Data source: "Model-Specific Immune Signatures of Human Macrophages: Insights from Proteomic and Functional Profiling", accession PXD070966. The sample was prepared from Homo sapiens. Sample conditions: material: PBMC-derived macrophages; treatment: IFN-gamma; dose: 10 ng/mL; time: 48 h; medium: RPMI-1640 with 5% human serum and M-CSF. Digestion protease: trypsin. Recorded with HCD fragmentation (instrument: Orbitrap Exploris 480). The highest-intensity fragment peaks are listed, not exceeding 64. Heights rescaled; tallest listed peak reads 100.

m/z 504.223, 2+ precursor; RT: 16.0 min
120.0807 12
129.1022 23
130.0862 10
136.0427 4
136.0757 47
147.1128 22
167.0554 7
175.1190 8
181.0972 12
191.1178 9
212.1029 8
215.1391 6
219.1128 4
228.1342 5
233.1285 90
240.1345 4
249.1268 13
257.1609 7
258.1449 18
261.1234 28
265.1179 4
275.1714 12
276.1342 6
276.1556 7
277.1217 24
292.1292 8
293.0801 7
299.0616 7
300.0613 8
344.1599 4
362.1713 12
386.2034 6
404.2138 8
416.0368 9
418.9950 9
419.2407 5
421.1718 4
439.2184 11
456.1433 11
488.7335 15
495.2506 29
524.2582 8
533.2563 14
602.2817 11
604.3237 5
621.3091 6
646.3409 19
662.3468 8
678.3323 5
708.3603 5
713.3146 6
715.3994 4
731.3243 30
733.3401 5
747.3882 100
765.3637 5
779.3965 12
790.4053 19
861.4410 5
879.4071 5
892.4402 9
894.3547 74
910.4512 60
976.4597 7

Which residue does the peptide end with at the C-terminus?
It is lysine (K).

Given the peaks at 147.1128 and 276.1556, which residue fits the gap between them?
The residue mass of glutamate (E) is 129.0426, which matches the gap of 129.0428.

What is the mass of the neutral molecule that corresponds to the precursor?
1006.431 Da, from (m/z − 1.00728) × 2.

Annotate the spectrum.
147.1128 y1, 276.1556 y2, 439.2184 y3, 602.2817 y4, 731.3243 y5, 894.3547 y6, 277.1217 b2, 129.1022 y1-18, 130.0862 y1-17, 258.1449 y2-18, 713.3146 y5-18, 249.1268 a2, 456.1433 int M[Dioxidation]EY, 136.0757 imm Y

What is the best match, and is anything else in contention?
* IM[Dioxidation]EYYEK 90%